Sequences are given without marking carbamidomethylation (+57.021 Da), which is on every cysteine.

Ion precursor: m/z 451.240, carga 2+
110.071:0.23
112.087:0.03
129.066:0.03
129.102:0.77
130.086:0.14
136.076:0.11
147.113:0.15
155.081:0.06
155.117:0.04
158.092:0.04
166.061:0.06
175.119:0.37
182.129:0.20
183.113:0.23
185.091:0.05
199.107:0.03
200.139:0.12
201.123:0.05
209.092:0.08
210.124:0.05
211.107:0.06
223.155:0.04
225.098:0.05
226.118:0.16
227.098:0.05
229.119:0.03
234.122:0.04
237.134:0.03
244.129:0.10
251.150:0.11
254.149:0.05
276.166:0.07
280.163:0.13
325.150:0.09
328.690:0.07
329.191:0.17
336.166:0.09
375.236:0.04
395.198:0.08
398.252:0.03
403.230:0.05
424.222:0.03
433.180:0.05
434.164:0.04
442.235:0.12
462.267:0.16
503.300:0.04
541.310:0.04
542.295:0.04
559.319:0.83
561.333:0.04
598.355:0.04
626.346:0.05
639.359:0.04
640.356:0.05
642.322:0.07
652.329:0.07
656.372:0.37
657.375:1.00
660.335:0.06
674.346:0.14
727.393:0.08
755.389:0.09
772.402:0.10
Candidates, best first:
* QVDPSVTR, high, 99%
Modifications: none
Elemental formula: C37H64N12O14
Bond coverage: 6 of 7
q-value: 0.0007
Source protein: Protein MEMO1 (Memo1, Q91VH6)
Position in protein: 65-72
Taxon: Mus musculus
Measured neutral mass: 900.465 Da
Order not shown by the fragments: Q1-V2
Annotated peaks: immonium R-NH3 at 112.087, y1-NH3 at 158.092, y1 at 175.119, a2 at 200.139, b2-H2O at 210.124, b2-NH3 at 211.107, y2 at 276.166, y5++ at 280.163, b3-H2O at 325.150, y3 at 375.236, precursor-H2O++ at 442.235, y4 at 462.267, y5-H2O at 541.310, y5-NH3 at 542.295, y5 at 559.319, y6 at 674.346

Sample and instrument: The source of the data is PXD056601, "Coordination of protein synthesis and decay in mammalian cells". The sample was obtained from Mus musculus. The proteins underwent trypsin digestion. Spectra were recorded on Orbitrap Exploris 480 using HCD fragmentation.